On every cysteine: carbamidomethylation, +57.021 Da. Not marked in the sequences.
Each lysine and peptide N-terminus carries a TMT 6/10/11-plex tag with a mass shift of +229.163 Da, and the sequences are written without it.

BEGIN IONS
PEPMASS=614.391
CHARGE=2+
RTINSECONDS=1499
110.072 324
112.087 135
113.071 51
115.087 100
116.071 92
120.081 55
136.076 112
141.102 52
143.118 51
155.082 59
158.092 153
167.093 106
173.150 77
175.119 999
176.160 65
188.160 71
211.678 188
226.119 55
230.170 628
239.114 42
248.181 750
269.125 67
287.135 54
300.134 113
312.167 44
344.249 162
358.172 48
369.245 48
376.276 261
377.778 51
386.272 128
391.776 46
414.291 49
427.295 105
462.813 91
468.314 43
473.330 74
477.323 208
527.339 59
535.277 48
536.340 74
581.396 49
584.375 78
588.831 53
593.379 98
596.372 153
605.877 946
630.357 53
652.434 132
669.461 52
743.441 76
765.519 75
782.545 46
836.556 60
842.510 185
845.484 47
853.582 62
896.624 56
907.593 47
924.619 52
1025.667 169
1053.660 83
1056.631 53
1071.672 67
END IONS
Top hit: RVIAIAAER
Confidence: very strong
Modified residues: only the fixed ones
Chemical formula: C51[13C]4H99N16[15N]O14
Theoretical neutral mass: 1226.7662 Da
Intensity explained: 54%
Cleavages seen: 8 of 8
Neutral mass: 1226.767 Da
Residues whose order the peaks leave open: none
Annotated peaks: 112.087 -> immonium R-NH3, 158.092 -> y(1)-NH3, 175.119 -> y(1), 230.170 -> whole tag, 287.135 -> y(2)-NH3, 358.172 -> y(3)-NH3, 386.272 -> b(1), 391.776 -> b(5)(2+), 427.295 -> b(6)(2+), 462.813 -> b(7)(2+), 468.314 -> b(2)-NH3, 527.339 -> b(8)(2+), 581.396 -> b(3)-NH3, 605.877 -> p-NH3(2+), 630.357 -> y(6), 652.434 -> b(4)-NH3, 669.461 -> b(4), 743.441 -> y(7), 765.519 -> b(5)-NH3, 782.545 -> b(5), 836.556 -> b(6)-NH3, 842.510 -> y(8), 853.582 -> b(6), 896.624 -> a(7), 907.593 -> b(7)-NH3, 924.619 -> b(7), 1025.667 -> a(8), 1053.660 -> b(8)

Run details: The sample under study is from Synechococcus elongatus PCC 7942 = FACHB-805. The protease here was trypsin. The data come from Q Exactive HF.